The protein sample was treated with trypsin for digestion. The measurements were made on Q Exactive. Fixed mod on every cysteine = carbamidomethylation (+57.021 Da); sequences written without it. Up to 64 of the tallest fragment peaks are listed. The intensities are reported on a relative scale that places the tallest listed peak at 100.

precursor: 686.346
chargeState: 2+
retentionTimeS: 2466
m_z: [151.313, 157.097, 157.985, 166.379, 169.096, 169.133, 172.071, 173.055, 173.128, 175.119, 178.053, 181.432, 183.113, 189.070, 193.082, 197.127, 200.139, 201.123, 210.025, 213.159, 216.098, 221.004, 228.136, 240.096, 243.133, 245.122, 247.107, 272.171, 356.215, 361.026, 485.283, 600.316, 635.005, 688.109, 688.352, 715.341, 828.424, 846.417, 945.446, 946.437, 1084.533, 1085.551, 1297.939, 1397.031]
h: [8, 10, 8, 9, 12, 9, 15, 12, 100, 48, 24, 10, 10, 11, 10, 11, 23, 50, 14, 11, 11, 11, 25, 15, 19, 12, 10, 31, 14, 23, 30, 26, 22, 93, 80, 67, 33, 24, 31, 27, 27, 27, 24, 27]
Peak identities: {"a2": 173.128, "y1": 175.119, "b2-H2O": 183.113, "b2": 201.123, "internal SGA": 216.098, "y2": 272.171, "y4": 485.283, "y5": 600.316, "y6": 715.341, "y7": 828.424, "y10": 1084.533}
Possible sequences:
- SLSGAQIDDNVPR, probability 0.99
Modified residues: none | Elemental formula: C56H94N18O22 | Backbone bonds with an ion: 8 of 12 | Neutral mass: 1370.677 Da | Cleavage: one end was not made by the enzyme | Residues whose order the peaks leave open: S1-L2, G4-Q6, N10-V11